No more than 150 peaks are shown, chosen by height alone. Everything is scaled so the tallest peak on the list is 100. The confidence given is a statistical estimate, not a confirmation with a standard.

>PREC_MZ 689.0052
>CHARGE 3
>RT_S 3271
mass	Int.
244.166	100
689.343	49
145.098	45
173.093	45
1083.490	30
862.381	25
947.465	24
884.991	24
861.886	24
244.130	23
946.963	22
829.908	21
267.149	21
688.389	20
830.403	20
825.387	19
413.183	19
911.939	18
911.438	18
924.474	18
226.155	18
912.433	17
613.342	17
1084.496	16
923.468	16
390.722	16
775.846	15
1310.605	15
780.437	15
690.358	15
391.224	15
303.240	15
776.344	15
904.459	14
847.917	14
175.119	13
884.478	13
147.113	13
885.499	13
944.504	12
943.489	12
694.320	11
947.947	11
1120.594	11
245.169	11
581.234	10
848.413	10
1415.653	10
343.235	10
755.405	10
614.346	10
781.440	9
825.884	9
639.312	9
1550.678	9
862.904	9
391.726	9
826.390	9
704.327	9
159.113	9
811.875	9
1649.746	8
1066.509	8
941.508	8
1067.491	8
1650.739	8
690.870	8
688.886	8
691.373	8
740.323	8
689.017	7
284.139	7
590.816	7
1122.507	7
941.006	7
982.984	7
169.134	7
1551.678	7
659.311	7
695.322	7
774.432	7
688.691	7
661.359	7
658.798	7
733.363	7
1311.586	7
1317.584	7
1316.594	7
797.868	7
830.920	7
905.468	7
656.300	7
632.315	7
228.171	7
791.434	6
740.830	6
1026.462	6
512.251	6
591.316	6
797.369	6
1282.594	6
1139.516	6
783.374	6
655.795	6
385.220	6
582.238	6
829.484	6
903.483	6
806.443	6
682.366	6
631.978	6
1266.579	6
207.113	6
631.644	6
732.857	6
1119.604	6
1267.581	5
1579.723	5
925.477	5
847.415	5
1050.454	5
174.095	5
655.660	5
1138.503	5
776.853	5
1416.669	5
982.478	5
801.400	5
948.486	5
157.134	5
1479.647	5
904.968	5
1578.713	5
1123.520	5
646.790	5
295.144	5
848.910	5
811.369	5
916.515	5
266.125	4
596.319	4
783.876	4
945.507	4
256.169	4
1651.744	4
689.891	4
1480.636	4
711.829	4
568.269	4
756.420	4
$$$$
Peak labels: 145.10 a(2) | 147.11 y(1) | 173.09 b(2) | 174.10 b(2) isotope | 226.16 y(2)-H2O | 244.13 b(3) | 244.17 y(2) | 245.17 y(2) isotope | 343.24 y(3) | 413.18 internal PWE | 512.25 internal PWEV | 631.64 y(16)+++ | 631.98 y(16)+++ isotope | 632.32 y(16)+++ 2nd isotope | 646.79 b(12)-H2O++ | 655.80 b(12)++ | 656.30 b(12)++ isotope | 704.33 b(13)++ | 755.41 y(6) | 797.37 b(14)++ | 797.87 b(14)++ isotope | 801.40 y(13)++ | 829.91 y(14)++ | 830.40 y(14)++ isotope | 861.89 b(15)++ | 862.38 b(15)++ isotope | 884.48 y(7)-H2O | 946.96 y(16)++ | 947.47 y(16)++ isotope | 982.48 y(17)++ | 982.98 y(17)++ isotope | 1282.59 a(12) | 1310.61 b(12)
Match: TAAYGHFGRDSFPWEVPK (confident)
Modified residues: none
Molecular formula: C97H133N25O26
Calculated monoisotopic mass: 2063.9854 Da
Error: +4.1 ppm
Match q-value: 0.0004
Source protein: S-adenosylmethionine synthase isoform type-2 (MAT2A, P31153)
Residues: 374-391
Taxon: Homo sapiens
Neutral mass: 2063.994 Da
Residues whose order the peaks leave open: H6-F12

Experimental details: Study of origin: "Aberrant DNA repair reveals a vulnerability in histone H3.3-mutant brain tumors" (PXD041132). Sample species: Homo sapiens. The study asks how pediatric glioma histone H3.3 mutations (K27M, G34R, G34V) affect histone modifications alongside aberrant DNA repair. U2OS cells expressing SNAP-tagged wild-type or mutant H3.3 were extracted, and histone bands were profiled for post-translational modifications by label-free LC-MS/MS, with solvent blanks included. The sample: strain: U2OS; material: cells (histone gel bands from total extract). The digest was prepared with trypsin. Spectra were recorded on Q Exactive HF using HCD fragmentation.